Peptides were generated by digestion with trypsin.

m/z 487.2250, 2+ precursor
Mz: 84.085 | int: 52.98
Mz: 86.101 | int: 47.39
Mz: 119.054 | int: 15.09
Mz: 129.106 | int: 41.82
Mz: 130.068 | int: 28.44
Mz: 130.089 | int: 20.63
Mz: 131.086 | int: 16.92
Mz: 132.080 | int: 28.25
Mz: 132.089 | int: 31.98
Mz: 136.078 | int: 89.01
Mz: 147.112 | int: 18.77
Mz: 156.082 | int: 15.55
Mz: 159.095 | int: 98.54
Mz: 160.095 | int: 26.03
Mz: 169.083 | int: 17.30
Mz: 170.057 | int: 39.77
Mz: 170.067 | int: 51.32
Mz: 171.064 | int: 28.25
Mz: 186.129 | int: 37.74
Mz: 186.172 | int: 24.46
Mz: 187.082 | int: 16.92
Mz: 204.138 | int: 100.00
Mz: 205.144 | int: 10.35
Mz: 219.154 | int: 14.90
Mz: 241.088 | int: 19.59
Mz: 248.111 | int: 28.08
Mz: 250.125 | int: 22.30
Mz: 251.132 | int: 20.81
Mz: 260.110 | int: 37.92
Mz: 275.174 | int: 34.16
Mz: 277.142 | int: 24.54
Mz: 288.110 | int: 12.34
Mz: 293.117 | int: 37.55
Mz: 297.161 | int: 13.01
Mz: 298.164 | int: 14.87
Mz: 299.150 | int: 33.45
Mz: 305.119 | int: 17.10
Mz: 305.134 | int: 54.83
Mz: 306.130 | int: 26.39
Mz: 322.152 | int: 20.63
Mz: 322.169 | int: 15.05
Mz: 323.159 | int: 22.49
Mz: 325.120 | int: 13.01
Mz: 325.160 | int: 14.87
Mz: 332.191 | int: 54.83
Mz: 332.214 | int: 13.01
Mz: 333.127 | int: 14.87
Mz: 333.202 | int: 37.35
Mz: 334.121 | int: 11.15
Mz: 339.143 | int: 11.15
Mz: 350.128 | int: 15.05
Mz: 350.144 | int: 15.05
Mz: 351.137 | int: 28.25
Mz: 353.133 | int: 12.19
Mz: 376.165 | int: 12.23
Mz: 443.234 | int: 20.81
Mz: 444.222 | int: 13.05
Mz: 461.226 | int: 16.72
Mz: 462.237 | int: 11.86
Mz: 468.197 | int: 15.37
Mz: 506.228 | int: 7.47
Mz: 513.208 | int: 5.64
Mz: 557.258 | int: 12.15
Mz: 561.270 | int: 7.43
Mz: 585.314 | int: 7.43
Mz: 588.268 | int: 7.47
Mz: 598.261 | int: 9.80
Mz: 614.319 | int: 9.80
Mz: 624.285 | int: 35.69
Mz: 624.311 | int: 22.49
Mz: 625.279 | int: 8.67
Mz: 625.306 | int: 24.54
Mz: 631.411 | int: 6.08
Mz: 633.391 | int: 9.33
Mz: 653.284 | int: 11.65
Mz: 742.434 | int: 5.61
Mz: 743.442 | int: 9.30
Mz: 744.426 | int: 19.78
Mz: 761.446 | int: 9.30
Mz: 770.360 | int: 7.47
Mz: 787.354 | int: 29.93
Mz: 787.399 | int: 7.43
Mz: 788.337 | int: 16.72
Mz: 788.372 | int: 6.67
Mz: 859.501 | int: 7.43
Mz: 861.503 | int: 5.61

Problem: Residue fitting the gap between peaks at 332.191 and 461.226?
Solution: The step is 129.035; glutamate (E) has residue mass 129.043 and matches it.

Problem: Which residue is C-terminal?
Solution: That is lysine (K).

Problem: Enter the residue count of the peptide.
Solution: Peptide length = 8 residues.

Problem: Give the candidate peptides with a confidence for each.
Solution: WYYEGAGK, probability 99%

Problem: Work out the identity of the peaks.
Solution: 147.112 -> y1 | 204.138 -> y2 | 275.174 -> y3 | 332.191 -> y4 | 461.226 -> y5 | 624.311 -> y6 | 787.354 -> y7 | 350.144 -> b2 | 513.208 -> b3 | 322.152 -> a2 | 136.078 -> immonium Y

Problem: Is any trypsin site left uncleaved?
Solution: No, none.